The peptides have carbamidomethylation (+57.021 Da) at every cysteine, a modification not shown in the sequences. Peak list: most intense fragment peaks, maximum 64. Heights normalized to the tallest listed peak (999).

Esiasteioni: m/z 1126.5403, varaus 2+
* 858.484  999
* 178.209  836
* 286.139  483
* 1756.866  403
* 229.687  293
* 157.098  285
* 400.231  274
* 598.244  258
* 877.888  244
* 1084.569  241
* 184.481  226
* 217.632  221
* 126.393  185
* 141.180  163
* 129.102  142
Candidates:
* GVEFPMTDLDAM(+15.99)APIFTPQR	35%
* GVEFPM(+15.99)TDLDAMAPIFTPQR	20%
* another sequence or form	45%
Annotated peaks, taking the likeliest candidate: 129.102 -> a2; 157.098 -> b2; 286.139 -> b3; 400.231 -> y3; 858.484 -> y7

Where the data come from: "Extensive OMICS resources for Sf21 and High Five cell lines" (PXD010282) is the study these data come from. Species listed for the study: Spodoptera frugiperda and Trichoplusia ni. Recorded for this sample: strain: High Five; material: cells; extract: tryptic peptides, high pH reversed-phase prefractionated; method: MaxQuant Andromeda peak list, HCD FTMS. Proteolytic enzyme: trypsin. Note that fragments of known charge are reported as if singly charged.